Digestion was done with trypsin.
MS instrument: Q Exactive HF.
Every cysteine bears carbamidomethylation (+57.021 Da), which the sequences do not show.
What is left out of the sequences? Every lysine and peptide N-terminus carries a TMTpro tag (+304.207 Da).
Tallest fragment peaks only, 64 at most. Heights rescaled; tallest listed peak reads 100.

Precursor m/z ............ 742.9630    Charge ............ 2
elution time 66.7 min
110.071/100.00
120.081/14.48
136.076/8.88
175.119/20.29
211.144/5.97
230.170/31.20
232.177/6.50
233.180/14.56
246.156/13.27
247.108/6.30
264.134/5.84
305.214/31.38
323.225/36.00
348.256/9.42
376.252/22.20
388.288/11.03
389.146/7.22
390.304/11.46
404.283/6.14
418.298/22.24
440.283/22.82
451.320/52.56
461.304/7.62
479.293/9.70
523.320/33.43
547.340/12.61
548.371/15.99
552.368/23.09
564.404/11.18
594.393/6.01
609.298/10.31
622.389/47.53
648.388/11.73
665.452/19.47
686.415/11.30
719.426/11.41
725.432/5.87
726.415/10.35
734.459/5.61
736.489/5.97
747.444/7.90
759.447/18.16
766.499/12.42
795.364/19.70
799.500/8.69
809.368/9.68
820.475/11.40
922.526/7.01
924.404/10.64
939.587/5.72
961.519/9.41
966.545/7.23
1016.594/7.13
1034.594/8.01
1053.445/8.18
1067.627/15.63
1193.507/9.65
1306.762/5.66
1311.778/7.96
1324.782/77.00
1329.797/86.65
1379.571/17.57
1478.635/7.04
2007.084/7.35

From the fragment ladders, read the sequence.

Since the precursor at m/z 742.9630 has charge 2+, its neutral mass is 1483.911 Da.

Reading from the C-terminal end, the y series starts at water plus a proton (19.018):
y1 451.320: +432.302 = K(+304.21)
y2 564.404: +113.084 = L/I
y3 665.452: +101.048 = T
y4 766.499: +101.047 = T
y(n) 1067.627: +301.128 = a gap, not read here
Subtracting the last y ion from MH+: 417.29 = L/I with the terminal +304.21

b series from the N-terminal end, starting value H+ (1.007):
b1 418.298: +417.291 = L/I with the terminal +304.21
b2 547.340: +129.042 = E
b3 648.388: +101.048 = T
b4 719.426: +71.038 = A
b5 820.475: +101.049 = T
Delta mass, final b ion to full peptide (MH+ minus water): 646.43 = a gap, not read here

The matching sequence is IETATTLK, which has a calculated mass of 1483.911 Da. The masses do not tell L from I, so that choice is not read from the ladders.

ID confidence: 99%
Matched peaks: 305.214 [cleaved tag], 390.304 [a1], 418.298 [b1], 451.320 [y1], 547.340 [b2], 564.404 [y2], 648.388 [b3], 665.452 [y3], 719.426 [b4], 766.499 [y4], 820.475 [b5], 1016.594 [b7-H2O], 1067.627 [y7]